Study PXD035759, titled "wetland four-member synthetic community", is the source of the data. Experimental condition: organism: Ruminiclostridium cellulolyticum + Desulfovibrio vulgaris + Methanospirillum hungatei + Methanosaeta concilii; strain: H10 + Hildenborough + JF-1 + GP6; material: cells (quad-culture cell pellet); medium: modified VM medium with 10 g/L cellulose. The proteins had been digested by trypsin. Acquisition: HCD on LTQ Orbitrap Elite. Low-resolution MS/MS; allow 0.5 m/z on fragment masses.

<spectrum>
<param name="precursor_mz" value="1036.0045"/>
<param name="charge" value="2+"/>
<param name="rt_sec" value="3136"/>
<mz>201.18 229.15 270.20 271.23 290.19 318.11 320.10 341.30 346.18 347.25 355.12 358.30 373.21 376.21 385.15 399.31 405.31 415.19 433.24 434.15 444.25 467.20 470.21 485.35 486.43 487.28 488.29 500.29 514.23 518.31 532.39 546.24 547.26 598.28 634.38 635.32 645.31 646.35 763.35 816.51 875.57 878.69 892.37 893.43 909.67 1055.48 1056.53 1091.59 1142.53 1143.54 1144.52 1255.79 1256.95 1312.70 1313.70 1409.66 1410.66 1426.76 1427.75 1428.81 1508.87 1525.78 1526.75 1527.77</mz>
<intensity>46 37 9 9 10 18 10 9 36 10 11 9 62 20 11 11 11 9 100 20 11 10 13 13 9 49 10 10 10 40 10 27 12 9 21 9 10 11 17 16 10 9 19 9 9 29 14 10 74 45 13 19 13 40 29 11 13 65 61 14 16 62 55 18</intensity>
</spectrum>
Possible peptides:
* DLFGIVNGISYEEFNPEK 99%
Molecular formula: C95H139N21O31; Theoretical neutral mass: 2069.9946 Da; Error: -0.1 ppm; Protein match: Glycogen synthase (glgA, B8I393); Precursor neutral mass: 2069.994 Da; Order not shown by the fragments: D1-L2, P16-K18
Explained peaks:
201.18	a_2
229.15	b_2
358.30	b_3-H2O
373.21	y_3
376.21	b_3
405.31	a_4
415.19	b_4-H2O
433.24	b_4
434.15	b_4 isotope
470.21	y_4-NH3
487.28	y_4
488.29	y_4 isotope
518.31	a_5
546.24	b_5
547.26	b_5 isotope
634.38	y_5
635.32	y_5 isotope
645.31	b_6
763.35	y_6
816.51	b_8
892.37	y_7
893.43	y_7 isotope
1055.48	y_8
1056.53	y_8 isotope
1142.53	y_9
1143.54	y_9 isotope
1312.70	y_11
1313.70	y_11 isotope
1409.66	y_12-NH3
1426.76	y_12
1427.75	y_12 isotope
1525.78	y_13
1526.75	y_13 isotope